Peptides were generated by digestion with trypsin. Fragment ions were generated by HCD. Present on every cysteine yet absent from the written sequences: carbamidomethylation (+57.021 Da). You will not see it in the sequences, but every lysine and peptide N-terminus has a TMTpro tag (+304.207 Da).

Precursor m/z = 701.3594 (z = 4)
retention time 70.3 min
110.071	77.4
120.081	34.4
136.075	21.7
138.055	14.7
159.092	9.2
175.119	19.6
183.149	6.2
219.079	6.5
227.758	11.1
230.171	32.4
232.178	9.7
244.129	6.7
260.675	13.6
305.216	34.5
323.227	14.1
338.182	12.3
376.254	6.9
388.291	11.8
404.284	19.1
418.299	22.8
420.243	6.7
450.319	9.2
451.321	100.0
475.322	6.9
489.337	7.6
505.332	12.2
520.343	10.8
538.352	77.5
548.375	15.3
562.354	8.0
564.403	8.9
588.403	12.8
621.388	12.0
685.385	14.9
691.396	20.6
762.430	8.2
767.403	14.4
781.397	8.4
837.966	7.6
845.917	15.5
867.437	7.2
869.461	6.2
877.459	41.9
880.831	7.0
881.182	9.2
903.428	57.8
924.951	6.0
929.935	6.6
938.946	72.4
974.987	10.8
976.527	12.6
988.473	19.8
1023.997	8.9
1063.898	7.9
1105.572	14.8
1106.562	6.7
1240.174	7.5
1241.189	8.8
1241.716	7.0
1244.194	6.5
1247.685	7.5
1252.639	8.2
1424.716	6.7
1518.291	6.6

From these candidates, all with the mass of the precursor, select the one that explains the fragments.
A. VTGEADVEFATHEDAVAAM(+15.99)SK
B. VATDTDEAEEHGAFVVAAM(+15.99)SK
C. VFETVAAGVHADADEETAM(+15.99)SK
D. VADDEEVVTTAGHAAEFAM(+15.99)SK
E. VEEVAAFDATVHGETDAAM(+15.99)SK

Candidate A. b and y ions with a match: 19 for A, 9 for B, 5 for C, 6 for D and 6 for E.

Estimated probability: 99%
Annotated peaks: 451.321 (y1), 538.352 (y2), 685.385 (y3), 404.284 (b1), 505.332 (b2), 562.354 (b3), 691.396 (b4), 762.430 (b5), 877.459 (b6), 976.527 (b7), 1105.572 (b8), 1252.639 (b9), 1424.716 (b11), 781.397 (b12^2), 845.917 (b13^2), 903.428 (b14^2), 938.946 (b15^2), 988.473 (b16^2), 1023.997 (b17^2), 520.343 (y2-H2O), 260.675 (y2-H2O^2), 621.388 (y3-CH4SO), 929.935 (b15-H2O^2), 219.079 (int AM(+15.99)), 110.071 (imm H), 120.081 (imm F), 305.216 (tag ion)